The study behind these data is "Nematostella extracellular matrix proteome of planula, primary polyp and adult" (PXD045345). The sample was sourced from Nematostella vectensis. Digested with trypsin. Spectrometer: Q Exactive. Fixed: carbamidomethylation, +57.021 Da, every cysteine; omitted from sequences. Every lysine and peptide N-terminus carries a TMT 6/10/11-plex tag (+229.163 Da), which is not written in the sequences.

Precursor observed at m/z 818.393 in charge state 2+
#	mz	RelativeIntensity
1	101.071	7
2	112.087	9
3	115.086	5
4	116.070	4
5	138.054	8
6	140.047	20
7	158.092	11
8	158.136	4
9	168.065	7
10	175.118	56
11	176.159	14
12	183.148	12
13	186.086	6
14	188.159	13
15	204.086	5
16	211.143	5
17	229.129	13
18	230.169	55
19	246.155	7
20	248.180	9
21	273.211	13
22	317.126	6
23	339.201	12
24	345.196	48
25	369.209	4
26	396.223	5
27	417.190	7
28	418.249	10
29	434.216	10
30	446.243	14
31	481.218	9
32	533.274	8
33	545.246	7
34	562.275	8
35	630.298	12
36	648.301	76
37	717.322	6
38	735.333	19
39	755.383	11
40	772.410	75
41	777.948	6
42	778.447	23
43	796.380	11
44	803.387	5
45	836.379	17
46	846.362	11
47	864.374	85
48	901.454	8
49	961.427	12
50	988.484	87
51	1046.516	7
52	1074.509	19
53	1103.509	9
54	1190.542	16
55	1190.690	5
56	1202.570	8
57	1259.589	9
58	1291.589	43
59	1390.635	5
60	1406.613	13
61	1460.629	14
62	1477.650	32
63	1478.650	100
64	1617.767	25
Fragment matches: 175.118 [y1], 246.155 [y2], 434.216 [y4], 562.275 [y5], 772.410 [y7], 901.454 [y8], 988.484 [y9], 1103.509 [y10], 1190.542 [y11], 1291.589 [y12], 345.196 [b1], 446.243 [b2], 533.274 [b3], 648.301 [b4], 735.333 [b5], 864.374 [b6], 961.427 [b7], 1074.509 [b8], 1202.570 [b9], 1259.589 [b10], 1390.635 [b11], 158.092 [y1-NH3], 229.129 [y2-NH3], 417.190 [y4-NH3], 545.246 [y5-NH3], 755.383 [y7-NH3], 717.322 [b5-H2O], 846.362 [b6-H2O], 418.249 [a2], 836.379 [a6], 1046.516 [a8], 183.148 [int PI-CO], 186.086 [int QG], 211.143 [int PI], 317.126 [int QGM], 339.201 [int PIQ], 396.223 [int PIQG], 101.071 [imm Q], 112.087 [imm R-NH3], 230.169 [cleaved tag]
Proposed peptide: DTSDSEPIQGMAR (99%)
Modified residues: only the fixed ones
Theoretical neutral mass: 1634.7773 Da
Share of listed intensity explained: 70%
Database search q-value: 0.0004